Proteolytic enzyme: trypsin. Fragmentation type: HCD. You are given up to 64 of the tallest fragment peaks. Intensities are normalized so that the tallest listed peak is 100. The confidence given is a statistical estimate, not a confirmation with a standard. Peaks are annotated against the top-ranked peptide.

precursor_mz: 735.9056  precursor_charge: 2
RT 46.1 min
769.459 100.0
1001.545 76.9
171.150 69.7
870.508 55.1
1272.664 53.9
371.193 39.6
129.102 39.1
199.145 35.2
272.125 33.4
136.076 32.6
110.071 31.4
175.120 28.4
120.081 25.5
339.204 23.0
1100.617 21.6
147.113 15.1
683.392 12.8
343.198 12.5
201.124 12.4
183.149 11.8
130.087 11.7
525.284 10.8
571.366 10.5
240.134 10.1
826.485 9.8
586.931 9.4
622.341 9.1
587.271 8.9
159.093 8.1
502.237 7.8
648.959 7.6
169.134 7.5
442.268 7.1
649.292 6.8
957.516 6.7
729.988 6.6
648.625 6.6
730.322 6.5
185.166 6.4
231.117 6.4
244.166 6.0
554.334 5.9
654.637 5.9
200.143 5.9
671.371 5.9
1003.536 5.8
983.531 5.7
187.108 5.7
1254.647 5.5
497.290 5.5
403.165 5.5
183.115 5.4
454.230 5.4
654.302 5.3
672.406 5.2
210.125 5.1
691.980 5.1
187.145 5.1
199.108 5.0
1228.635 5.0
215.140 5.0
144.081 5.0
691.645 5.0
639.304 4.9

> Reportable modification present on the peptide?
No, there is none to report.

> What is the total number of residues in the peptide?
Its length is 14 residues.

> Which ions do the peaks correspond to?
- a2, 171.150
- y1, 175.120
- internal LS-H2O, 183.115
- internal SV, 187.108
- internal TP, 199.108
- b2, 199.145
- internal LS, 201.124
- internal VM, 231.117
- internal VGD, 272.125
- a4, 343.198
- b4, 371.193
- internal GDVM, 403.165
- y5-NH3, 554.334
- y6, 672.406
- y7, 769.459
- y8, 870.508
- y9-H2O, 983.531
- y9, 1001.545
- y10, 1100.617
- y12-H2O, 1254.647
- y12, 1272.664

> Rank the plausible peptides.
VVGDVMTPTPLSVR 99%

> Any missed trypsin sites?
There are none.